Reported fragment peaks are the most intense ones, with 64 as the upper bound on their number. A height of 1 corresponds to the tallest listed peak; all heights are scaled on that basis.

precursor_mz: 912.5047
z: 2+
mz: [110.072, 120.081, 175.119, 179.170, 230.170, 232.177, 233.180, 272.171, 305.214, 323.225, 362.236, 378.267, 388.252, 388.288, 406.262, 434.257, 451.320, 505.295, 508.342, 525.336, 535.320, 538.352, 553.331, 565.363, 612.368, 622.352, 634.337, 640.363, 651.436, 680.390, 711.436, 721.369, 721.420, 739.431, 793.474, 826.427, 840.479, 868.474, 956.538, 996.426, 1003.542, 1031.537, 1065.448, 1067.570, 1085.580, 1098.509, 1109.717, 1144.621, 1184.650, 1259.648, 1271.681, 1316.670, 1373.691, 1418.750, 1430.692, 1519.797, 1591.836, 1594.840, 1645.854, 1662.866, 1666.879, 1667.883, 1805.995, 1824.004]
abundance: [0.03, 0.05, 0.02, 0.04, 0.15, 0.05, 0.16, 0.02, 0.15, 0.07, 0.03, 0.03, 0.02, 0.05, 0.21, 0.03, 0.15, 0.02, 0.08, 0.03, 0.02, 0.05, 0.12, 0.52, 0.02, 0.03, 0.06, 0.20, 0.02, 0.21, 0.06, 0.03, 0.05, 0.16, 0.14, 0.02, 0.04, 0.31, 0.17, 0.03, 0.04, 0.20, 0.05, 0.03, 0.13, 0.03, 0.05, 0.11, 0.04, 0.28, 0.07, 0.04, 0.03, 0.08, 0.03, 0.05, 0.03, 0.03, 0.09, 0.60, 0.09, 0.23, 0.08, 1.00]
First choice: (+304.21)-TFSVEYLDGGK(+304.21)
Chance of being right: 0.99
Next best: none
Modifications: a TMTpro tag on the N-terminus and a TMTpro tag on K11 | Theoretical neutral mass: 1822.9962 Da | Bonds covered: 10 of 10 | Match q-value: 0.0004 | Measured neutral mass: 1822.995 Da
Fragment ions: 1824.004 precursor | 565.363 y3 | 868.474 b5 | 1259.648 b8 | 680.390 y4 | 406.262 b1 | 1031.537 b6 | 640.363 b3 | 956.538 y6 | 739.431 b4 | 305.214 cleaved tag | 451.320 y1 | 793.474 y5 | 1085.580 y7 | 553.331 b2 | 1144.621 b7 | 1418.750 y10 | 508.342 y2 | 1271.681 y9 | 711.436 a4 | 721.420 b4-H2O | 120.081 Imm-F | 1003.542 a6 | 1184.650 y8 | 840.479 a5 | 1316.670 b9 | 525.336 a2 | 378.267 a1 | 622.352 b3-H2O | 1373.691 b10 | 1067.570 y7-H2O | 612.368 a3 | 535.320 b2-H2O

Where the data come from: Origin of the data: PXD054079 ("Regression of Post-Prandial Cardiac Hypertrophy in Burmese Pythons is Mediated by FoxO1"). Species of origin: Python bivittatus. Conditions of this sample: material: heart ventricle tissue; mixed: pooled feeding timepoints (TMT multiplex). Enzyme: trypsin. For these measurements the instrument was Q Exactive HF-X. Note that fragments of known charge are reported as if singly charged.